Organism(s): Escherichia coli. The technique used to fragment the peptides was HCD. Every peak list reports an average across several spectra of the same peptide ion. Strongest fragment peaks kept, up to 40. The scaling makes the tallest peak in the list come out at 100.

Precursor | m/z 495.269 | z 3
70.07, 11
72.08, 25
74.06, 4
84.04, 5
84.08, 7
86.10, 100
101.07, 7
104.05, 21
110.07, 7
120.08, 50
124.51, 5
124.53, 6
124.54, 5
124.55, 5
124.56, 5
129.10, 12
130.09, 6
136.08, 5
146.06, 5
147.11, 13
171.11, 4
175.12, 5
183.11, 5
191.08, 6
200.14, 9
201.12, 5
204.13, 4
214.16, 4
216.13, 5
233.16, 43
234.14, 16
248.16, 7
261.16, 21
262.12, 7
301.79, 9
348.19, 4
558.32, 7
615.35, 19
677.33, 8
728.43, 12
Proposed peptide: IC[+57.0215]LHDITANVVTK [toss-up, 60%]; alternatively none of these [toss-up, 40%]
Peak identities: [(72.08, "V immonium"), (74.06, "y_1^2"), (84.08, "K-NH3 immonium"), (86.10, "L/I immonium"), (110.07, "H immonium"), (129.10, "y_1-H2O"), (130.09, "y_1-NH3"), (147.11, "y_1"), (248.16, "y_2"), (677.33, "y_12-NH3^2")]